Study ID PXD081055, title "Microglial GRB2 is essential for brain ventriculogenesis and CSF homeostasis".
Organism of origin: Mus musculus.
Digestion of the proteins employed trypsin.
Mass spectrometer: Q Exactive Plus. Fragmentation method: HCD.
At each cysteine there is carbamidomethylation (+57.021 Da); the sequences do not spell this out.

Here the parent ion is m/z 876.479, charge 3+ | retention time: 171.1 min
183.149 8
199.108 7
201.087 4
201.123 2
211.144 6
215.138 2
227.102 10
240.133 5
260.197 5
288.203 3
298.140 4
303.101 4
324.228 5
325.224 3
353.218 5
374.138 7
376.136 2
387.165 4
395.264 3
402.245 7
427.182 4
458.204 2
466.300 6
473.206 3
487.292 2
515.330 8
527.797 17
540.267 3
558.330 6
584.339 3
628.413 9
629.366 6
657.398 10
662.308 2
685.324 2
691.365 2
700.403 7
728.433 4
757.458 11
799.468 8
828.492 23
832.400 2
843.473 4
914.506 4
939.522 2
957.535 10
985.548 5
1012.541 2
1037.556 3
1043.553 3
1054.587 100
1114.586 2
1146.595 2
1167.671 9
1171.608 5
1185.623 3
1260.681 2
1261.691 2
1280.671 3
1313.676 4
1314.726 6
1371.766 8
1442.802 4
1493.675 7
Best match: AAPILYAVWAEAGFLPEAELLNLR
Match confidence: 0.99
Elemental formula: C125H191N29O33
Calculated mass: 2626.4159 Da
Intensity explained: 82%
Cleavages seen: 19 of 23
Source protein: Transketolase (Tkt, P40142)
Location: 78-101
Taxon: Mus musculus
Observed mass: 2626.415 Da
Termini: one end was not made by the enzyme
Annotation: 183.15 -> internal PI-28; 199.11 -> internal PE-28; 201.09 -> internal AE; 211.14 -> internal PI; 227.10 -> internal PE; 240.13 -> b3; 288.20 -> y2; 298.14 -> internal PEA; 324.23 -> internal PIL; 325.22 -> a4; 353.22 -> b4; 387.17 -> internal WAE; 395.26 -> internal APIL; 402.25 -> y3; 427.18 -> internal PEAE; 458.20 -> internal WAEA; 466.30 -> b5; 487.29 -> internal PILY; 515.33 -> y4; 527.80 -> y9^2; 540.27 -> internal PEAEL; 558.33 -> internal PILYA; 584.34 -> y10^2; 628.41 -> y5; 629.37 -> b6; 657.40 -> internal PILYAV; 700.40 -> b7; 757.46 -> y6; 799.47 -> b8; 828.49 -> y7; 939.52 -> y8-18; 957.54 -> y8; 985.55 -> b9; 1037.56 -> y9-17; 1054.59 -> y9; 1167.67 -> y10; 1185.62 -> b11; 1313.68 -> b13; 1314.73 -> y11; 1371.77 -> y12; 1442.80 -> y13